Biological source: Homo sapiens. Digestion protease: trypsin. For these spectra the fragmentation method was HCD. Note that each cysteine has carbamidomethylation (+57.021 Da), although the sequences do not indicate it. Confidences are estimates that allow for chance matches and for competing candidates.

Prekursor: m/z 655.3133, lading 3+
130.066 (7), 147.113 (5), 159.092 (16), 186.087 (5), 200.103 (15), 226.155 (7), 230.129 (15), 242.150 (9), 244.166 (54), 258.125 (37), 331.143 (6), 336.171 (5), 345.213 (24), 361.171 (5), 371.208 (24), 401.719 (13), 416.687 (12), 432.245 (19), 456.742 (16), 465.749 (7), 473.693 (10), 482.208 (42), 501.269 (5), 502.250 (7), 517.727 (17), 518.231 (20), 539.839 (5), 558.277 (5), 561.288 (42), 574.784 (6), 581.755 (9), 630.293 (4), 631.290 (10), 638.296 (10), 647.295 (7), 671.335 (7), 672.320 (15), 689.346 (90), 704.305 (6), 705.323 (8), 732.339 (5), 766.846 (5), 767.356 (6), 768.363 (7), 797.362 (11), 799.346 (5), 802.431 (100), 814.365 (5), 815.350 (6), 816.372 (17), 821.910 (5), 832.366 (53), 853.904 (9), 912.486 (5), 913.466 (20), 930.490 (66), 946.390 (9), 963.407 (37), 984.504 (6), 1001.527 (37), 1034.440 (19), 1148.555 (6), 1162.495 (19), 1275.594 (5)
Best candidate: WALMEGQM[Oxidation]AQLQESTPK, fair; or WALM[Oxidation]EGQMAQLQESTPK, speculative
The site of the modification is ambiguous.
Marked peaks under the best match: y1 = 147.113 | immonium W = 159.092 | internal GQ = 186.087 | internal AQ = 200.103 | y2-H2O = 226.155 | a2 = 230.129 | internal QL = 242.150 | y2 = 244.166 | b2 = 258.125 | y6-H2O++ = 336.171 | y3 = 345.213 | b3 = 371.208 | y7++ = 401.719 | y4 = 432.245 | y8-H2O++ = 456.742 | y8++ = 465.749 | y9++ = 501.269 | b4 = 502.250 | y5 = 561.288 | y10++ = 574.784 | b5 = 631.290 | y6-H2O = 671.335 | y6-NH3 = 672.320 | y6 = 689.346 | y14++ = 797.362 | b7-NH3 = 799.346 | y7 = 802.431 | b7 = 816.372 | y15-CH4SO++ = 821.910 | y15++ = 853.904 | y8-H2O = 912.486 | y8-NH3 = 913.466 | y8 = 930.490 | b8 = 963.407 | y9-NH3 = 984.504 | y9 = 1001.527 | b9 = 1034.440 | y10 = 1148.555 | b10 = 1162.495 | b11 = 1275.594